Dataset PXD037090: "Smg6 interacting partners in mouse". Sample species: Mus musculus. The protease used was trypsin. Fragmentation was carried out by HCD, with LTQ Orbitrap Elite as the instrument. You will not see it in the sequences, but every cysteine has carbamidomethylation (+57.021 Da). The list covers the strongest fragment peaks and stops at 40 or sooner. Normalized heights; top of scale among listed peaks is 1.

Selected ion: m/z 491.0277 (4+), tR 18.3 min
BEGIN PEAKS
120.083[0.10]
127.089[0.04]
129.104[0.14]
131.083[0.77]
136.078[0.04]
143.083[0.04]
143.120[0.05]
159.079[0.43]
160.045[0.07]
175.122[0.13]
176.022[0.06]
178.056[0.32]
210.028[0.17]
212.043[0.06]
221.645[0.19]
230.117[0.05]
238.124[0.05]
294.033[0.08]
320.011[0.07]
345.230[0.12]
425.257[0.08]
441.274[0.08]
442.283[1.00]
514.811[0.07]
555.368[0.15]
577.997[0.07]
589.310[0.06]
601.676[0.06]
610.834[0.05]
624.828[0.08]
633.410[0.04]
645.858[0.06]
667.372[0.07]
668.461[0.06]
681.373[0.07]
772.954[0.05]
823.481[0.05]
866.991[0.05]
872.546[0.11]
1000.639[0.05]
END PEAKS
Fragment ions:
  175.122 y_1 +R
  345.230 y_3 +GL
  442.283 y_4 +P
  221.645 y_4++
  555.368 y_5 +I
  668.461 y_6 +I
  872.546 y_8 +GF
  1000.639 y_9 +K
  633.410 y_11++ +HK
  577.997 y_15+++
  601.676 y_16+++ +A
  159.079 b_2 +SA
  230.117 b_3 +A
  425.257 y_4-NH3
  131.083 a_2
  143.083 internal-AA
  120.083 imm. F
  136.078 imm. Y
Best candidate: SAASTDYHKKGFIIPGLR (probable, 90%)
PTMs: none
Chemical formula: C89H141N25O25
Calculated mass: 1960.0530 Da
Bond coverage: 10 of 17
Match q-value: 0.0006
Neutral mass: 1960.082 Da